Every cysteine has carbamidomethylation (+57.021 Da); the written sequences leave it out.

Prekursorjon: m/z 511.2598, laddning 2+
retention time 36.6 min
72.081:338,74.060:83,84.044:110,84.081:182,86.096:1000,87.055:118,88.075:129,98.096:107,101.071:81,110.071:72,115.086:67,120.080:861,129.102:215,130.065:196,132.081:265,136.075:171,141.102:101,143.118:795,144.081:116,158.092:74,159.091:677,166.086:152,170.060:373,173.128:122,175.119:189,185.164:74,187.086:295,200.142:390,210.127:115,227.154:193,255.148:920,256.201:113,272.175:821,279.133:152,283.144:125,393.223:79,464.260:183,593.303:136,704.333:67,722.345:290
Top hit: WIEEAAFR - 99%
Modified residues: none | Precursor error: +2.1 ppm | Matched intensity: 43% | Bonds covered: 5 of 7 | Precursor neutral mass: 1020.505 Da
Marked peaks:
m/z 84.044: Imm-E-H2O
m/z 86.096: Imm-L/I
m/z 120.080: Imm-F
m/z 158.092: y(1)-NH3
m/z 159.091: Imm-W
m/z 175.119: y(1)
m/z 272.175: a(2)
m/z 393.223: y(3)
m/z 464.260: y(4)
m/z 593.303: y(5)
m/z 704.333: y(6)-H2O
m/z 722.345: y(6)

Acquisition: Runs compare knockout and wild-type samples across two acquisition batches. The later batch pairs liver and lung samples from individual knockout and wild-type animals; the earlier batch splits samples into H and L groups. Recorded for this sample: genotype: wild type. Cleaved with trypsin. Dissociation method: HCD.